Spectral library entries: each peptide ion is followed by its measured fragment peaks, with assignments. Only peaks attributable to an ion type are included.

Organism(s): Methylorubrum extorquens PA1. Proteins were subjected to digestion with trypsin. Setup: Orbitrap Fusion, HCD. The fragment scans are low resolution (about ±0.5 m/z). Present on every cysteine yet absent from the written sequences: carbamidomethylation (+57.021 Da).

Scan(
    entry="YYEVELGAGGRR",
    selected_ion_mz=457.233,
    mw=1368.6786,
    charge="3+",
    mz=np.array([136.10,175.12,287.27,299.08,326.96,343.70,399.25,408.27,499.29,513.39,522.31,573.31,603.89]),
    int=np.array([100,14,12,49,11,32,8,13,4,34,68,7,39]),
    annotation=["Imm-Y","y1","y6²⁺","a2","b2","y7²⁺","b6²⁺ or y8-H2O²⁺","y8²⁺","y5-NH3","y10-H2O²⁺","y10²⁺","y6","y11²⁺"]
)
Estimated confidence: 99%

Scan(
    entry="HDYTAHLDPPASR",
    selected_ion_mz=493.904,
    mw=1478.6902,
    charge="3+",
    mz=np.array([110.23,136.13,175.03,253.15,262.07,264.14,363.16,412.26,419.67,430.26,435.97,477.29,527.28,528.31,570.13,588.24,589.34,614.32,725.45]),
    int=np.array([31,10,11,11,7,17,26,8,13,18,10,30,100,18,7,22,7,8,8]),
    annotation=["Imm-H","Imm-Y","y1","b2","y2","y5²⁺","b6²⁺","y4-H2O","b7²⁺","y4","b12³⁺","b8²⁺","y5","y5 isotope","b5-H2O","b5","b5 isotope","y11²⁺","b6"]
)
Estimated confidence: 99%

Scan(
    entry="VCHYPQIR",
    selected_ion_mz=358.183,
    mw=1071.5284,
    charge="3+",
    mz=np.array([110.17,136.18,175.12,199.15,257.20,281.05,288.14,397.09,407.36,416.21,487.31,513.28,514.26,676.33]),
    int=np.array([30,51,65,11,12,35,19,21,12,32,12,100,38,26]),
    annotation=["Imm-H","Imm-Y","y1","b3²⁺","y4²⁺","b4²⁺","y2","b3","y6²⁺","y3","y7²⁺","y4","y4 isotope","y5"]
)
Estimated confidence: 99%